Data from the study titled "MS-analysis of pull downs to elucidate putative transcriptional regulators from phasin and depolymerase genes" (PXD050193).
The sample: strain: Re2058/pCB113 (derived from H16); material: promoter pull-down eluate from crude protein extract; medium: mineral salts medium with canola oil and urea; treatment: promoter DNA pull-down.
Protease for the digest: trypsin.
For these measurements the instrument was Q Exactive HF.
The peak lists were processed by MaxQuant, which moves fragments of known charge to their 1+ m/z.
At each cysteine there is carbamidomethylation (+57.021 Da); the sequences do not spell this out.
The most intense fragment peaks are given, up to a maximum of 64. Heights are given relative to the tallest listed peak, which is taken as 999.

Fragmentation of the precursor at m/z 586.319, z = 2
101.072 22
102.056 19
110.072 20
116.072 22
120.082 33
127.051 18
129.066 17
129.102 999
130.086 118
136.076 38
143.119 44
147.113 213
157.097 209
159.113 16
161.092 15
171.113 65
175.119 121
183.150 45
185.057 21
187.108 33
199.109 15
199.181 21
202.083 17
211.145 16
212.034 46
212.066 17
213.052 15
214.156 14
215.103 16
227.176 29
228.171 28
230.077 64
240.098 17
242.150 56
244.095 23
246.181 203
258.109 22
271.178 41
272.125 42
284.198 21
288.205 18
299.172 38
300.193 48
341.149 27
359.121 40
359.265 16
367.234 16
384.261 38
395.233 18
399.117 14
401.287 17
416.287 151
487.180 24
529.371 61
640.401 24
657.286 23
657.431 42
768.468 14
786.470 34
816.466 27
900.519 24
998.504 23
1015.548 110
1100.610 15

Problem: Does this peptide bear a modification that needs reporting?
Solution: No modifications to list.

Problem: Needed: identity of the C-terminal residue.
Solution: That is lysine (K).

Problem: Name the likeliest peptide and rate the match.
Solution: GVDNEQLGIVK (0.99)

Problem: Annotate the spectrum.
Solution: immonium Q = 101.072; immonium E = 102.056; a2 = 129.102; y1-NH3 = 130.086; internal LG-CO = 143.119; y1 = 147.113; b2 = 157.097; internal LG = 171.113; internal VD-CO = 187.108; internal DN-CO = 202.083; internal QL-CO = 214.156; internal VD = 215.103; y2-H2O = 228.171; internal DN = 230.077; internal EQ-H2O = 240.098; internal QL = 242.150; internal NE = 244.095; y2 = 246.181; internal EQ = 258.109; b3 = 272.125; internal LGI = 284.198; internal QLG = 299.172; internal DNE = 359.121; y3 = 359.265; y4 = 416.287; internal DNEQ = 487.180; y5 = 529.371; y6-NH3 = 640.401; y6 = 657.431; y7-H2O = 768.468; y7 = 786.470; y8 = 900.519; y9 = 1015.548

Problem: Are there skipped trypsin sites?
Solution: Zero missed sites.

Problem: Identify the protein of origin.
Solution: Translation initiation factor IF-3 (infC, A0AAE5ZCV1), residues 22 to 32.